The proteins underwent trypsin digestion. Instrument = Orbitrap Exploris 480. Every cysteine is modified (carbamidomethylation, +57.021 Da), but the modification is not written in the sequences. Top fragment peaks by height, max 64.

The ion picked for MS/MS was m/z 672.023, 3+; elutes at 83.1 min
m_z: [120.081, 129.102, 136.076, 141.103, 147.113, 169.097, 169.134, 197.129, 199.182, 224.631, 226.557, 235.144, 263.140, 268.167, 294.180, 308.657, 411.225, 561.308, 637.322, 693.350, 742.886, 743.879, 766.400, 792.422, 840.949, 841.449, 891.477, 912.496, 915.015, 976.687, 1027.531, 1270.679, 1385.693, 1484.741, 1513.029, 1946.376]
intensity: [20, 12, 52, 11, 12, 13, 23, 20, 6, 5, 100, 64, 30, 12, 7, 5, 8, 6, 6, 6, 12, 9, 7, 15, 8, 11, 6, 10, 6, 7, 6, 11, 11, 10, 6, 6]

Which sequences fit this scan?
  YVAPVVDSSAIFKDDIFK (secure, 99%)

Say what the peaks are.
235.144 a(2), 136.076 imm(Y), 263.140 b(2), 169.134 internal-PV-CO, 197.129 internal-PV, 120.081 imm(F), 792.422 y(14)²⁺, 169.097 internal-AP, 268.167 internal-VAP, 147.113 y(1), 742.886 y(13)²⁺, 129.102 y(1)-H2O, 841.449 y(15)²⁺ 13C, 141.103 internal-AP-CO, 1385.693 y(12), 1270.679 y(11), 912.496 y(7), 411.225 internal-PVVD, 840.949 y(15)²⁺, 294.180 y(2), 637.322 y(5), 693.350 y(12)²⁺

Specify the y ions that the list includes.
y1, y2, y5, y7, y11, y12, y13, y14 and y15.

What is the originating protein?
2,4-dienoyl-CoA reductase [(3E)-enoyl-CoA-producing] (FOMPIDRAFT_161638, S8DT14, Fomitopsis schrenkii), residues 6 to 23.